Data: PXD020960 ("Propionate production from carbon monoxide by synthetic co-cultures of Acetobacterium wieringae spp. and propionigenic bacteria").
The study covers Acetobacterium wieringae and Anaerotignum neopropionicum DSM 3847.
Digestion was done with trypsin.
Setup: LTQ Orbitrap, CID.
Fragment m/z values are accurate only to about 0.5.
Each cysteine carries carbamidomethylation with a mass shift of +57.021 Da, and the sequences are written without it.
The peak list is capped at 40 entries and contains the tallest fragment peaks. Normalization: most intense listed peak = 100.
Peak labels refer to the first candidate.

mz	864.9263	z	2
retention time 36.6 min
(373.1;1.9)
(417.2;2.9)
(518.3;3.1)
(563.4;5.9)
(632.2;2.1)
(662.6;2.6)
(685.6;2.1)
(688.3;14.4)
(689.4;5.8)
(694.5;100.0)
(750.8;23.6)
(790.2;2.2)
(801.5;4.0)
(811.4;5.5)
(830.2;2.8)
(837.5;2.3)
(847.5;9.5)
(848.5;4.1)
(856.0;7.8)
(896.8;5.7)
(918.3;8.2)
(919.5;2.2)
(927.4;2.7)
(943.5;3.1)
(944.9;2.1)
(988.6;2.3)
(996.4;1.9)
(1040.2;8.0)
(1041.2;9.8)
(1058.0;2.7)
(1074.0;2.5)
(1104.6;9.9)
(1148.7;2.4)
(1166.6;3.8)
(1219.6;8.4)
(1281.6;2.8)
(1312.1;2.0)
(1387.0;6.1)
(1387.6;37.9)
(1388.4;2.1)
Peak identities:
563.4 y5
662.6 y6
694.5 y13(2+)
750.8 y14(2+)
811.4 b7
847.5 y8
848.5 y8+i
856.0 prec-H2O(2+)
996.4 b9
1104.6 y10
1148.7 b11-H2O
1166.6 b11
1219.6 y11
1281.6 b12
1387.6 y13
1388.4 y13+i
Likeliest peptide: VEIPADWANAVDTEAK
Confidence in the match: 0.99
Not ruled out: none close
Calculated monoisotopic mass: 1727.8366 Da | Precursor error: +0.8 ppm | Cleavages seen: 10 of 15 | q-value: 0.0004 | Source protein: Pyruvate:ferredoxin oxidoreductase (nifJ_3, A0A136WEC6) | Organism: Anaerotignum neopropionicum